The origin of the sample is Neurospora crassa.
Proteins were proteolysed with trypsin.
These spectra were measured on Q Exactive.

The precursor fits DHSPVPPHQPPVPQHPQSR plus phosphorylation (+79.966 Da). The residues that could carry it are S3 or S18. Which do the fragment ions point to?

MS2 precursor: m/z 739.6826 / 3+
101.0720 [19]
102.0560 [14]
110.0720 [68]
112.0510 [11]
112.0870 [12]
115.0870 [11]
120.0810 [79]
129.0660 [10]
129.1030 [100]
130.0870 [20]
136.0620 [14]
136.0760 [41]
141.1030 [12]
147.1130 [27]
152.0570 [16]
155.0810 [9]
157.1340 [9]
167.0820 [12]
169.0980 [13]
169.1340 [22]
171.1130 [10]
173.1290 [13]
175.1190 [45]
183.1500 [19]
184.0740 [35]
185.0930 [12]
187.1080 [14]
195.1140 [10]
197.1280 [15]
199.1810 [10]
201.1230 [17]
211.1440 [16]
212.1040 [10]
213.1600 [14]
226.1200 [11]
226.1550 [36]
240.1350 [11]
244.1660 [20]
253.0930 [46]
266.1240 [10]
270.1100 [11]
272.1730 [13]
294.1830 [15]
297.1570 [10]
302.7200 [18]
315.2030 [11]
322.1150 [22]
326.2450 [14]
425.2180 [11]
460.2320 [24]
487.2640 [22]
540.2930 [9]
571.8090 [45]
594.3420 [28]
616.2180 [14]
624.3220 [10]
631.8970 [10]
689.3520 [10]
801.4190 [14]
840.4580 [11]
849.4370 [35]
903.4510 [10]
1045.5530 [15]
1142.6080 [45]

With the modification on S3 there is a fit to y10^2 at 571.8090, y7 at 849.4370 and y10 at 1142.6080; with it on S18 there is not. The modified residue is S3: DHS[+79.9663]PVPPHQPPVPQHPQSR.

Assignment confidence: 0.99
Labelled peaks: immonium Q = 101.0720, immonium H = 110.0720, immonium R-NH3 = 112.0870, y1 = 175.1190, b2 = 253.0930, internal PVP = 294.1830, b3-H3PO4 = 322.1150, y7^2 = 425.2180, internal PPHQ = 460.2320, y4 = 487.2640, y10^2 = 571.8090, b5 = 616.2180, y5 = 624.3220, y14^2 = 801.4190, y7 = 849.4370, y9 = 1045.5530, y10 = 1142.6080